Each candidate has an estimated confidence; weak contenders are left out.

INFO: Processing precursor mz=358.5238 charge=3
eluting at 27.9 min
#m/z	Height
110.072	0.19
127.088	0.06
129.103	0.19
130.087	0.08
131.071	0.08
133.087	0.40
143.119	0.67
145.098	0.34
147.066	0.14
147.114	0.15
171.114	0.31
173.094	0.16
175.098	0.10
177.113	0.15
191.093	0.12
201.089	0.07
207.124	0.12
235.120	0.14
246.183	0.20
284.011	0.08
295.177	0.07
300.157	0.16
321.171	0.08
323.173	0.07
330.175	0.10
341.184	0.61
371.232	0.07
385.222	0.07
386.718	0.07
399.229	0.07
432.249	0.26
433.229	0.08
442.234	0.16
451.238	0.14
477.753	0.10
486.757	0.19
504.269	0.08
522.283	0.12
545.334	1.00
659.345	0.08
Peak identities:
147.11 y1 +K
385.22 y3 +TH
522.28 y4 +H
659.35 y5 +H
330.18 y5(2+)
386.72 y6(2+) +L
451.24 y7(2+) +E
486.76 y8(2+) +A
173.09 b2 +TA
129.10 y1-H2O
130.09 y1-NH3
504.27 y4-H2O
321.17 y5-H2O(2+)
442.23 y7-H2O(2+)
477.75 y8-H2O(2+)
145.10 a2
110.07 immonium H
Call: TAELHHTHK
Probability: 0.99
Competing matches: none close
Mods: none
Chemical formula: C46H72N16O14
Precursor error: +7.6 ppm
Cleavages seen: 7 of 8
Protein: Centrosomal protein of 72 kDa (CEP72, Q9P209)
Neutral mass: 1072.550 Da
Order not fixed by the main ion series: T7-H8

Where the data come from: The sample is from Homo sapiens. Fragmentation was carried out by HCD.